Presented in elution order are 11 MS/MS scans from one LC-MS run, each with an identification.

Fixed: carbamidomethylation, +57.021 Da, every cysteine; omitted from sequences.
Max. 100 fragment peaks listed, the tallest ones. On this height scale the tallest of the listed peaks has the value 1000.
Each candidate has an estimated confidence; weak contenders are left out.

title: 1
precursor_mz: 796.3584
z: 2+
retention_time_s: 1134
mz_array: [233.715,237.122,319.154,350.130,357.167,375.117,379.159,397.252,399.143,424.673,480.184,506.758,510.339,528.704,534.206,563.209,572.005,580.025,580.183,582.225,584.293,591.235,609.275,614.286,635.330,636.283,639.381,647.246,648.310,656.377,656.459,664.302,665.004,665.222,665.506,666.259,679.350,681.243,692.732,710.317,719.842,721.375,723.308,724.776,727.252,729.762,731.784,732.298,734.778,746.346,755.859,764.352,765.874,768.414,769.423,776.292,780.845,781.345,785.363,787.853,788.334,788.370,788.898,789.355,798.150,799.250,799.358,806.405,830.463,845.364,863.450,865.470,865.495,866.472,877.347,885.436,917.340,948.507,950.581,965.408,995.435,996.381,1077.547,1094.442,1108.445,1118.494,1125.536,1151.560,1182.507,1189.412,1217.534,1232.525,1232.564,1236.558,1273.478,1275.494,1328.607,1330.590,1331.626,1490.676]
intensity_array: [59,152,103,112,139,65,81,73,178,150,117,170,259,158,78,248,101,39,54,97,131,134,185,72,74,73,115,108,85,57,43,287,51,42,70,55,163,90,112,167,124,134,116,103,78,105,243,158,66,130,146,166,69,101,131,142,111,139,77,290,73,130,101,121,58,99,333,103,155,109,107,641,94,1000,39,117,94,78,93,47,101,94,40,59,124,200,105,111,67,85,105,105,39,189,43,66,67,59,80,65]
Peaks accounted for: 237.122 -> a2, 397.252 -> y3, 506.758 -> y8^2, 510.339 -> y4, 639.381 -> y5, 664.302 -> y11^2, 723.308 -> b12^2, 727.252 -> b6, 768.414 -> y6, 787.853 -> p-NH3^2, 865.470 -> y7, 948.507 -> y8-CH4SO, 1077.547 -> y9-CH4SO, 1490.676 -> y12
Rank 1: TYGEEM[Oxidation]PEEIHLK
Match probability: 99%

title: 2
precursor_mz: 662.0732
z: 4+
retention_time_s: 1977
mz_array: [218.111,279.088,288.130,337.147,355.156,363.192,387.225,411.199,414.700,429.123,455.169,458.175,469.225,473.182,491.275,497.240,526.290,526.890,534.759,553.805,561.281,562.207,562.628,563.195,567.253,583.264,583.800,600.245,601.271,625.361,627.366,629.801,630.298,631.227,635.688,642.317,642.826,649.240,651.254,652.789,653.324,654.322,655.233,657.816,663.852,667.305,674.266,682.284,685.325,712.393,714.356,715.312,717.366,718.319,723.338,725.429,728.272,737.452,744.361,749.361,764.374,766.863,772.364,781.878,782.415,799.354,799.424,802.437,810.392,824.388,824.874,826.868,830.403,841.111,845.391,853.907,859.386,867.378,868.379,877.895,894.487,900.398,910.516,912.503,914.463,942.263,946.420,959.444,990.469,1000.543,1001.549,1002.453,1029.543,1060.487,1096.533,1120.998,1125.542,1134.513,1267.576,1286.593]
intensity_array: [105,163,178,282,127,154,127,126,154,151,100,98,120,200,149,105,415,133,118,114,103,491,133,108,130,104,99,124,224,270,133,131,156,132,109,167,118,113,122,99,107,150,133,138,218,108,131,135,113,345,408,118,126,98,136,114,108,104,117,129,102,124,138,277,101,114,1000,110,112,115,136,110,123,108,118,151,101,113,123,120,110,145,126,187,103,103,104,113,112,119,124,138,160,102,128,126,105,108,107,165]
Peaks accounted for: 414.700 -> b7^2, 469.225 -> b4-NH3, 473.182 -> internal LEDD, 491.275 -> y9-H2O^2, 526.290 -> y4, 534.759 -> b9-NH3^2, 562.207 -> internal PEGYD, 583.264 -> b5-H2O, 601.271 -> b5, 625.361 -> y5, 630.298 -> y11-H2O^2, 649.240 -> internal PEGYDS, 657.816 -> p-NH3^4, 712.393 -> y6, 714.356 -> b6, 723.338 -> y13-H2O^2, 772.364 -> y14-NH3^2, 799.424 -> y7, 810.392 -> b7-H2O, 867.378 -> b15^2, 894.487 -> y8-H2O, 912.503 -> y8, 1002.453 -> b18-NH3^2, 1060.487 -> b19^2, 1096.533 -> y10-H2O
Rank 1: KLEDDLNEKPEGYDSLSSVHLEK
Match probability: 90%

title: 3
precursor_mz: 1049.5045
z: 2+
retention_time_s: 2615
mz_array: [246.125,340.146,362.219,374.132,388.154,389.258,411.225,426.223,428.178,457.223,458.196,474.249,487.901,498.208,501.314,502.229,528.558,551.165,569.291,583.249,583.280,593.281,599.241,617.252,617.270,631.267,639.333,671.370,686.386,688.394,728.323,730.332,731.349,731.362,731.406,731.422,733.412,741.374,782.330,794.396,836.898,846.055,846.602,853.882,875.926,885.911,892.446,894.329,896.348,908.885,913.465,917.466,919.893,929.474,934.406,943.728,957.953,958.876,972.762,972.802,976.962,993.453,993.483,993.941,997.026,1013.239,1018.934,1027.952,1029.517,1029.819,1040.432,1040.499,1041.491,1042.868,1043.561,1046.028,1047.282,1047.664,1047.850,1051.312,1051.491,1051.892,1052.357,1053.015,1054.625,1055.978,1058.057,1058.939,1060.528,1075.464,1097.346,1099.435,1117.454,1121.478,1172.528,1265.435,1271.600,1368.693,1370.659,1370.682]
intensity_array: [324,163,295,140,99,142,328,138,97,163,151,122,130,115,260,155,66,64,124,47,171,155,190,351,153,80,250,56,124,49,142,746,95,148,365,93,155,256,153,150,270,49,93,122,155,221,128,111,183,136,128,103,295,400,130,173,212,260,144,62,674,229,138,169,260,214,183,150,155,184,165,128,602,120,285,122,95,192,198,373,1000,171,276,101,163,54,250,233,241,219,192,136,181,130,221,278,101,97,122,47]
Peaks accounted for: 340.146 -> b3-H2O, 457.223 -> b4, 501.314 -> y4, 599.241 -> b5-H2O, 617.252 -> b5, 686.386 -> y6, 730.332 -> b6, 741.374 -> y13^2, 929.474 -> y8, 1040.499 -> p-H2O^2, 1271.600 -> y11, 1368.693 -> y12
Rank 1: VEEVCLPDNINEGQVQVR
Match probability: 90%

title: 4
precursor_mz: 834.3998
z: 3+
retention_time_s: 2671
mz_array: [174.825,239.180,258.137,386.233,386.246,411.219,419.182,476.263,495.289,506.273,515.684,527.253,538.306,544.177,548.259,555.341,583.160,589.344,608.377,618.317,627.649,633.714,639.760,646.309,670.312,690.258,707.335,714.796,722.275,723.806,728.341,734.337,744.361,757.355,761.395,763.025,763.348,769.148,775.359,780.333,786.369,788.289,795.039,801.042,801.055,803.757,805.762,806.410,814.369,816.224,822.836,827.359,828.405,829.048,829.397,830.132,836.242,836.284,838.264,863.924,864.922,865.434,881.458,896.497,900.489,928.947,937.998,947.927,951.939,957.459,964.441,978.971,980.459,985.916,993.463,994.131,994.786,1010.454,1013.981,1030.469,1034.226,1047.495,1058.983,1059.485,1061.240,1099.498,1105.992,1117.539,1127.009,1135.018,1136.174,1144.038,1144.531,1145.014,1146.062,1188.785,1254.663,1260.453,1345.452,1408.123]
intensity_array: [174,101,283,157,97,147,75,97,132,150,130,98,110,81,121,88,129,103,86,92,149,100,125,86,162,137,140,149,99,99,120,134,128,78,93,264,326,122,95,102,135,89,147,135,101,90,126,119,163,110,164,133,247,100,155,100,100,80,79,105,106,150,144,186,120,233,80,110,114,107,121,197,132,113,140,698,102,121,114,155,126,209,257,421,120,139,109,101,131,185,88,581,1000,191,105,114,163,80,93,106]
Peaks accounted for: 476.263 -> y4, 506.273 -> y9^2, 527.253 -> b5-H2O, 589.344 -> y5, 646.309 -> b6, 757.355 -> b7-H2O, 763.025 -> y20^3, 775.359 -> b7, 806.410 -> y14^2, 828.405 -> p-H2O^3, 863.924 -> y15^2, 947.927 -> b17-H2O^2, 978.971 -> y17^2, 1058.983 -> y18^2, 1059.485 -> y18^2 M+1, 1135.018 -> y20-H2O^2, 1144.038 -> y20^2, 1144.531 -> y20^2 M+1, 1254.663 -> y11
Rank 1: TLGLCTEDEDLKDDGHIITLDK
Match probability: 90%

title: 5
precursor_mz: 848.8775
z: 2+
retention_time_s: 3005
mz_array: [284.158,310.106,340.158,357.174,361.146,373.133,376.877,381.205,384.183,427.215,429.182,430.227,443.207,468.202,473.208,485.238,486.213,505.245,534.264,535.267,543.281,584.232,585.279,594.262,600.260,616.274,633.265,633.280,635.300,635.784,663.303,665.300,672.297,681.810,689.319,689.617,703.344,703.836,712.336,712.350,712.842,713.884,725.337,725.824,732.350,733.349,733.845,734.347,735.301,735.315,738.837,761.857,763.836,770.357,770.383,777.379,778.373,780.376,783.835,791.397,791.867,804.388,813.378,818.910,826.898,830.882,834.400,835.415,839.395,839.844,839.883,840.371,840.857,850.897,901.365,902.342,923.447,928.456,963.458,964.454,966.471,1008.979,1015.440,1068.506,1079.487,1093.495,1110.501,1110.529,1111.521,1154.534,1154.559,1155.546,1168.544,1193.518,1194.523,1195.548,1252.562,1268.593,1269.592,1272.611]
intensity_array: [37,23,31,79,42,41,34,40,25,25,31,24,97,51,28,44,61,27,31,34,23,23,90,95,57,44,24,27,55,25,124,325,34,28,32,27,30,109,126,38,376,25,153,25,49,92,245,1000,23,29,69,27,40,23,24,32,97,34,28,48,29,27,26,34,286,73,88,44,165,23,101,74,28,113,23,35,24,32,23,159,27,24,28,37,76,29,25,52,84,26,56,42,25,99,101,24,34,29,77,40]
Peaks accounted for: 373.133 -> b4-H2O, 486.213 -> b5-H2O, 594.262 -> y5, 600.260 -> b6-H2O, 665.300 -> y6, 738.837 -> y13-H2O^2, 778.373 -> y7, 839.883 -> p-H2O^2, 840.371 -> p-NH3^2, 901.365 -> b8-H2O, 902.342 -> b8-NH3, 964.454 -> y8, 1015.440 -> b9-NH3, 1079.487 -> y9, 1193.518 -> y10, 1194.523 -> y10 M+1
Rank 1: DSTSLNDWLACTSAR
Match probability: 90%

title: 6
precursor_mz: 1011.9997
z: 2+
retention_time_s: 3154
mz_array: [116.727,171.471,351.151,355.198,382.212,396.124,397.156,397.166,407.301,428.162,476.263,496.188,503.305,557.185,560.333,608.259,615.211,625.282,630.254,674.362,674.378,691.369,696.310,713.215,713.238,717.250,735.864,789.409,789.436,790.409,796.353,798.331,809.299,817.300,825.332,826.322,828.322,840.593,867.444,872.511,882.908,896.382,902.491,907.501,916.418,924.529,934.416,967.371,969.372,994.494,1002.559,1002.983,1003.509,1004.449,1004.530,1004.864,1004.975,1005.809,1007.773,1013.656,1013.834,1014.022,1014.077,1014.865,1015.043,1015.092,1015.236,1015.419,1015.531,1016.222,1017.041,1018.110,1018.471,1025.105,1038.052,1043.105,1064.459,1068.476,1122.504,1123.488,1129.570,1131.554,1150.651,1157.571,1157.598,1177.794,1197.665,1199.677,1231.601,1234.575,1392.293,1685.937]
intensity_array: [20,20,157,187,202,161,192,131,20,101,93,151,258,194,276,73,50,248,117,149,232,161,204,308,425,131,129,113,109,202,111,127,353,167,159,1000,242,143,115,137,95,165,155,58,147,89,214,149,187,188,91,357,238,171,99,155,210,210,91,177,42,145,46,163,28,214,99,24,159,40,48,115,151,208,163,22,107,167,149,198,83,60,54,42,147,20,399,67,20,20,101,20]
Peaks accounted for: 397.166 -> a3, 503.305 -> y5, 560.333 -> y6, 674.378 -> y7, 713.238 -> b5, 789.409 -> y8, 798.331 -> a6, 809.299 -> b6-NH3, 826.322 -> b6, 902.491 -> y9, 1002.983 -> p-H2O^2, 1004.449 -> b8-H2O, 1197.665 -> y12, 1234.575 -> b10
Rank 1: [Acetyl]-MNHCQLPVVIDNGSGVIK
Match probability: 90%

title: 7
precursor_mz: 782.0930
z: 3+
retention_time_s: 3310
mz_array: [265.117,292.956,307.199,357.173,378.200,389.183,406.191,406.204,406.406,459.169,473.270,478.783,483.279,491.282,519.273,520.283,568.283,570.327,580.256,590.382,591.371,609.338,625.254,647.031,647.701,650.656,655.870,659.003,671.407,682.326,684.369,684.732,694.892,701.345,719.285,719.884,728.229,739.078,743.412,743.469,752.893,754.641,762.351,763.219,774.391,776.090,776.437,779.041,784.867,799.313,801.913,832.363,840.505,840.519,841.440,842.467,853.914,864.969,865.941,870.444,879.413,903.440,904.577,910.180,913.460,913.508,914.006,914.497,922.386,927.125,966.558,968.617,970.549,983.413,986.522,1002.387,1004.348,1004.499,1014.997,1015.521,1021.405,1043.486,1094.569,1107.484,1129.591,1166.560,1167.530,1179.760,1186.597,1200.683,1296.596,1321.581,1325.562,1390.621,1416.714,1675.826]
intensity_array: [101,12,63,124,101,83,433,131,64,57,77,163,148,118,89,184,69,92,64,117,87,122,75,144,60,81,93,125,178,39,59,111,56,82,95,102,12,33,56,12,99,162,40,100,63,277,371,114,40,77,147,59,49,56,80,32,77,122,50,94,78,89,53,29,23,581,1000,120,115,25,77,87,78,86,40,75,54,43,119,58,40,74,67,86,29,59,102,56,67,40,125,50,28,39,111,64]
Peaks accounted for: 265.117 -> a2, 378.200 -> a3, 406.191 -> b3, 491.282 -> a4, 519.273 -> b4, 671.407 -> y11^2, 684.732 -> y17^3, 743.469 -> y6, 752.893 -> b12^2, 776.090 -> p-H2O^3, 776.437 -> p-NH3^3, 840.519 -> y7, 865.941 -> b14^2, 913.508 -> y15^2, 914.006 -> y15^2 M+1, 968.617 -> y8, 1166.560 -> b9
Rank 1: EYLIPHSYYPLKPEIILQK
Match probability: 90%

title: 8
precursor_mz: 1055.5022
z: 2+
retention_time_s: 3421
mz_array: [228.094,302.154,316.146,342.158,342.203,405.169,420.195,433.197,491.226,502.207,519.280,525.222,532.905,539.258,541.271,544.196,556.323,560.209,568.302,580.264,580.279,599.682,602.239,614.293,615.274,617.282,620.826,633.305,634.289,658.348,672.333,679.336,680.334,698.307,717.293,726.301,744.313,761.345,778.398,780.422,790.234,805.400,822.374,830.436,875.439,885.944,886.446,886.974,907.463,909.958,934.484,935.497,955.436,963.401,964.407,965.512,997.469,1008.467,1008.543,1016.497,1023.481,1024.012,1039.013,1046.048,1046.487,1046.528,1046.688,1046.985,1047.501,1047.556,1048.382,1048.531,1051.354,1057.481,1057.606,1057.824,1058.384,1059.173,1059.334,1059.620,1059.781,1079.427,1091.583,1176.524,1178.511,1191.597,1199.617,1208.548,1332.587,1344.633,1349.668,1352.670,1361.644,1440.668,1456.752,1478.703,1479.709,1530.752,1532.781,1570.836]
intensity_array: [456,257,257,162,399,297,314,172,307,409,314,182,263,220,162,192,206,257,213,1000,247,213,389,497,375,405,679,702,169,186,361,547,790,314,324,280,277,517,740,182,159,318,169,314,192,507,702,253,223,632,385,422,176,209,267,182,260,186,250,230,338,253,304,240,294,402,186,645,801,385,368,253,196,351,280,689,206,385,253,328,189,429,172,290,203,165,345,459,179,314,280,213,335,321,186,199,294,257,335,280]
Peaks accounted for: 228.094 -> b3-CH4SO, 405.169 -> b4, 433.197 -> y4, 568.302 -> b6-CH4SO, 580.279 -> y5, 614.293 -> b6-H2O, 615.274 -> b6-NH3, 679.336 -> y6, 744.313 -> b7-NH3, 761.345 -> b7, 778.398 -> y7, 909.958 -> y17^2, 934.484 -> y9, 963.401 -> b9, 1046.487 -> p-H2O^2, 1046.985 -> p-NH3^2, 1176.524 -> b11, 1332.587 -> b13, 1349.668 -> y13, 1478.703 -> y14, 1479.709 -> y14 M+1, 1530.752 -> b15
Rank 1: GM[Oxidation]SLNLESDNVGVVVFGNDK
Match probability: 90%

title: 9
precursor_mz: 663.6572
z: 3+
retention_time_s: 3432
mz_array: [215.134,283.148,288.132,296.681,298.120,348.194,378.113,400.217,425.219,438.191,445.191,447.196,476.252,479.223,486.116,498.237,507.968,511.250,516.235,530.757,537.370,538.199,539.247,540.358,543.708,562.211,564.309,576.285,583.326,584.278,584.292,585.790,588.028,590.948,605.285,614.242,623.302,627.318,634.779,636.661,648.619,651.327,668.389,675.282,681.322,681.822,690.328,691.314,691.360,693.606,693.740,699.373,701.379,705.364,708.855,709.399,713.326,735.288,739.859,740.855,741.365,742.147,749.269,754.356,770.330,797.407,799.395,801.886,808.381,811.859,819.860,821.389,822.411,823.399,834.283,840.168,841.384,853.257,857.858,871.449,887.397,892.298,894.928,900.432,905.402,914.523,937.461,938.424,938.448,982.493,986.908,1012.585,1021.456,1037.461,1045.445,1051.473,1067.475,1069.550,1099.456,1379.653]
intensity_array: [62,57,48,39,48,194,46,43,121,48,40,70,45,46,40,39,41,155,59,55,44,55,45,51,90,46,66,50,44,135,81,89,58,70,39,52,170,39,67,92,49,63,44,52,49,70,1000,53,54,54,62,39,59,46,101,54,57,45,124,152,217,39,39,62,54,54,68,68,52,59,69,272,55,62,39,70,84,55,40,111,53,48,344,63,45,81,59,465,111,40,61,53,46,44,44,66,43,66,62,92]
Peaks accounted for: 348.194 -> b3, 476.252 -> y4, 511.250 -> b4, 584.292 -> y10^2, 623.302 -> y5, 681.322 -> y12-H2O^2, 681.822 -> y12-NH3^2, 690.328 -> y12^2, 739.859 -> y13^2, 754.356 -> y6, 821.389 -> y14^2, 822.411 -> b7, 841.384 -> y7, 894.928 -> y15^2, 938.448 -> y8, 1379.653 -> y12
Rank 1: SLFYVPDTKPSMFDVSR
Match probability: 99%

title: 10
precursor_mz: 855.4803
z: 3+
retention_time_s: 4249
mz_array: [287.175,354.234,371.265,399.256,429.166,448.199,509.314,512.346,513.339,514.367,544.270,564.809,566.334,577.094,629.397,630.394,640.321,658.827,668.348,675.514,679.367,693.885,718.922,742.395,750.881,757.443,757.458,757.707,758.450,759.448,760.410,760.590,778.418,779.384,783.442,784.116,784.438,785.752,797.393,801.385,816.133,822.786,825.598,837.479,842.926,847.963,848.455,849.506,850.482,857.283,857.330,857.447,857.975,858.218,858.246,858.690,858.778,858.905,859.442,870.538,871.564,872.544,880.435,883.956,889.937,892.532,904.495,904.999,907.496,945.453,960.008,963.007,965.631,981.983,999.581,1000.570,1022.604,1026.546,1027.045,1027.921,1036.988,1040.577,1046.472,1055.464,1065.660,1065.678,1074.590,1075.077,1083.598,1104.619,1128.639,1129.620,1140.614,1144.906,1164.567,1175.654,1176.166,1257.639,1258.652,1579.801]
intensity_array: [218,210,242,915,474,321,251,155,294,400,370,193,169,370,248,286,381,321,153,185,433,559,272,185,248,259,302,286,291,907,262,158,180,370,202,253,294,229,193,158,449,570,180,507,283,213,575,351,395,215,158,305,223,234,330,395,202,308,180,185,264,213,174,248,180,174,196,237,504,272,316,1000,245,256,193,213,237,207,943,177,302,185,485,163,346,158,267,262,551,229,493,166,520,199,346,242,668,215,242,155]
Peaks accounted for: 371.265 -> a4, 399.256 -> b4, 512.346 -> b5, 514.367 -> y4, 564.809 -> y9^2, 629.397 -> y5, 718.922 -> b13^2, 742.395 -> y12-NH3^2, 757.458 -> y6, 783.442 -> b14^2, 847.963 -> b15^2, 848.455 -> y14-NH3^2, 870.538 -> y7, 904.495 -> b16^2, 904.999 -> b16^2 M+1, 960.008 -> b17-NH3^2, 963.007 -> y16^2, 999.581 -> y8, 1027.045 -> y17^2, 1074.590 -> y18-H2O^2, 1075.077 -> y18-NH3^2, 1083.598 -> y18^2, 1128.639 -> y9, 1175.654 -> y20^2, 1176.166 -> y20^2 M+1
Rank 1: TLAIIKPDIVDKEEEIQDIILR
Match probability: 90%

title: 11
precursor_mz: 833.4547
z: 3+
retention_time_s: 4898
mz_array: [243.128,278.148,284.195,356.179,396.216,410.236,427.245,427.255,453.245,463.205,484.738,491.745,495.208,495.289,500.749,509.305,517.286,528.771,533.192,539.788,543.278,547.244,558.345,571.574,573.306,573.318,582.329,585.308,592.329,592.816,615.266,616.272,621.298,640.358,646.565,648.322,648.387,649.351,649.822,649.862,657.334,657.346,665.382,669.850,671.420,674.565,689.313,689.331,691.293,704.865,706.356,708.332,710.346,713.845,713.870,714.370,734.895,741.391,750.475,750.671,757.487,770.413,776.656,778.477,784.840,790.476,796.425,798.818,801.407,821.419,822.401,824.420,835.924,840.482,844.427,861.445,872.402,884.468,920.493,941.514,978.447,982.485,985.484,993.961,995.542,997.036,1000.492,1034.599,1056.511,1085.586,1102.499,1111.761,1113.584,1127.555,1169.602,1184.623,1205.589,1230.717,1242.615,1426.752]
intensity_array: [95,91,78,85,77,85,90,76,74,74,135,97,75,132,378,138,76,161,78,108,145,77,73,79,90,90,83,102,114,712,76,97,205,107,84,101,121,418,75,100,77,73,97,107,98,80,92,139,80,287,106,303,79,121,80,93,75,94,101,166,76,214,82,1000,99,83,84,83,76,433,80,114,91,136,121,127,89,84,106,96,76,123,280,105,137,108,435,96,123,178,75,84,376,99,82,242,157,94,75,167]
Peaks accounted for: 410.236 -> b5, 509.305 -> b6, 517.286 -> y9^2, 621.298 -> y5, 665.382 -> b8, 708.332 -> y6, 778.477 -> b9, 821.419 -> y7, 920.493 -> y8, 995.542 -> y19^2, 1184.623 -> y24-NH3^2
Rank 1: LPAGAVVGIPASFLGDLVISPDHPR
Match probability: 90%

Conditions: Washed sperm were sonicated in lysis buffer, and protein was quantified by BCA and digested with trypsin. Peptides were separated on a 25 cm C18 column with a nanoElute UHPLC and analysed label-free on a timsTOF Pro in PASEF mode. The sample: organism: Macaca fascicularis; material: sperm. Enzyme: trypsin. The spectra were recorded on timsTOF Pro.